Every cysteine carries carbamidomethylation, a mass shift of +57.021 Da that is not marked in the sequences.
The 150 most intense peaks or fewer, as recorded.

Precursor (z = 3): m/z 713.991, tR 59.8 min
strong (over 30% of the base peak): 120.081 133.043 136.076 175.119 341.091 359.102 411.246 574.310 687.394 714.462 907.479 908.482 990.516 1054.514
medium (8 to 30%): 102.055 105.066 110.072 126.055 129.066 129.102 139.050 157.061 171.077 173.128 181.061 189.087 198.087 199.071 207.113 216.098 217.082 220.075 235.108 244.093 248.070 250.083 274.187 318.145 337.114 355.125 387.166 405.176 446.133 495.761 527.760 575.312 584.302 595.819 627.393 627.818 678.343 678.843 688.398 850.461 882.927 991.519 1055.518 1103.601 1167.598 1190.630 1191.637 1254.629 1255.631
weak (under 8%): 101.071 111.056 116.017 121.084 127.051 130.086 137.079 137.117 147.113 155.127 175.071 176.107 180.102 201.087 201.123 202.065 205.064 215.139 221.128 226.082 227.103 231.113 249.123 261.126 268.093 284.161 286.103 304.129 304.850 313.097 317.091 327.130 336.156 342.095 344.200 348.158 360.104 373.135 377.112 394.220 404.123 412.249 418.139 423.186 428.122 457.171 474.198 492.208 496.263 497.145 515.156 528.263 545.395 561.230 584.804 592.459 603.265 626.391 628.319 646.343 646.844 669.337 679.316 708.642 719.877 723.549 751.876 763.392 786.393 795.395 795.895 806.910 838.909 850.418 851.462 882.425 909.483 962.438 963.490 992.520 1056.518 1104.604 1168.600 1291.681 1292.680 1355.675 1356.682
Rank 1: ESCSSSFTSIM[Oxidation]GYLYHVR
Est. probability: 99%
Runners-up: -
Mods: oxidation on M11; Theoretical neutral mass: 2138.9401 Da; Matched intensity: 73%; Source protein: Zinc finger protein 512 (ZNF512, Q96ME7); Species: Homo sapiens
Peak annotations:
102.055,a1
110.072,Imm-H
120.081,Imm-F
121.084,Imm-F isotope
133.043,Imm-C(cam)
136.076,Imm-Y
137.079,Imm-Y isotope
157.061,internal SS-18
173.128,internal SI-28
175.071,internal SS
175.119,y1
189.087,a2
199.071,b2-18
201.123,internal SI
205.064,internal M[Oxidation]G
207.113,internal SF-28
217.082,b2
220.075,internal SC-28
221.128,internal FT-28
231.113,internal FT-18
235.108,internal SF
248.070,internal SC
249.123,internal FT
261.126,internal IM[Oxidation]
274.187,y2
318.145,internal SFT-18
336.156,internal SFT
344.200,y5^2
348.158,internal SIM[Oxidation]
359.102,b3-18
360.104,b3-18 isotope
377.112,b3
394.220,y3-17
411.246,y3
412.249,y3 isotope
423.186,internal SSFT
446.133,b4-18
495.761,y8-64^2
496.263,y8-64^2 isotope
527.760,y8^2
528.263,y8^2 isotope
574.310,y4
575.312,y4 isotope
584.302,y9^2
584.804,y9^2 isotope
595.819,y10-64^2
627.818,y10^2
628.319,y10^2 isotope
646.343,y11-64^2
646.844,y11-64^2 isotope
669.337,y11-18^2
678.343,y11^2
678.843,y11^2 isotope
687.394,y5
688.398,y5 isotope
719.877,y12-64^2
751.876,y12^2
763.392,y13-64^2
786.393,y13-18^2
795.395,y13^2
795.895,y13^2 isotope
806.910,y14-64^2
838.909,y14^2
850.461,y6
851.462,y6 isotope
882.425,y15^2
882.927,y15^2 isotope
907.479,y7
908.482,y7 isotope
909.483,y7 2nd isotope
962.438,y16^2
990.516,y8-64
991.519,y8-64 isotope
992.520,y8-64 2nd isotope
1054.514,y8
1055.518,y8 isotope
1056.518,y8 2nd isotope
1103.601,y9-64
1104.604,y9-64 isotope
1167.598,y9
1168.600,y9 isotope
1190.630,y10-64
1191.637,y10-64 isotope
1254.629,y10
1255.631,y10 isotope
1291.681,y11-64
1292.680,y11-64 isotope
1355.675,y11
1356.682,y11 isotope

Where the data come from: The biological material was derived from Homo sapiens. Recorded for this sample: strain: HEK293; material: cells; method: SILAC labelling; fraction: 06. Proteolysis was carried out with trypsin. Acquired with HCD fragmentation.